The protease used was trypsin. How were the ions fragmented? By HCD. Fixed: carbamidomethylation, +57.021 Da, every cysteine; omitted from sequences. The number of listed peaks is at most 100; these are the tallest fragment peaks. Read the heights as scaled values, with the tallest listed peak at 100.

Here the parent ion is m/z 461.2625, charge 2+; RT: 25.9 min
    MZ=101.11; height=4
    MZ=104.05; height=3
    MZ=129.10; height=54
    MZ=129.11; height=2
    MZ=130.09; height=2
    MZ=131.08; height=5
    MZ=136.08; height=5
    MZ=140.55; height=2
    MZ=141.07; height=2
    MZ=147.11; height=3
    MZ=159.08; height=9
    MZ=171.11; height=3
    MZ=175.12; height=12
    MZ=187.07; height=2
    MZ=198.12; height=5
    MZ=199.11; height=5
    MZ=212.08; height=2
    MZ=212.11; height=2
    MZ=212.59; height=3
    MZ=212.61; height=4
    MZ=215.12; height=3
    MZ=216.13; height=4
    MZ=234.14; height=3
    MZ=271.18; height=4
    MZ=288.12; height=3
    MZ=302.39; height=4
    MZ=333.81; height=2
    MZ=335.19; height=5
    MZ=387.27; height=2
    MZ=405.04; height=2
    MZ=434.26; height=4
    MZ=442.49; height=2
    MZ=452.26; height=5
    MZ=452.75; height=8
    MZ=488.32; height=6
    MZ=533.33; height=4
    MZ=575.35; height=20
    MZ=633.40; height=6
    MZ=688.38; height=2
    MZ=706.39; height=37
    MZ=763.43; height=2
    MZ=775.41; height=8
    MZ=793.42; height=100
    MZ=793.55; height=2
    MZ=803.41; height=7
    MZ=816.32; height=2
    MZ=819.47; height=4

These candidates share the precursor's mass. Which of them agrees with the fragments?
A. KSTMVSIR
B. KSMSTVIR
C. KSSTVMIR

Selected: B, KSMSTVIR. Series b and y, matched ions: 4 for A, 7 for B and 4 for C.

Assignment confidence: 0.99
Ion assignments: 793.42 [y7], 706.39 [y6], 575.35 [y5], 175.12 [y1], 775.41 [y7-H2O], 452.75 [precursor-NH3²⁺], 488.32 [y4], 198.12 [b2-H2O], 199.11 [b2-NH3], 452.26 [precursor-H2O²⁺], 216.13 [b2], 271.18 [y2-NH3], 101.11 [a1], 104.05 [imm M], 387.27 [y3], 688.38 [y6-H2O], 129.11 [imm R]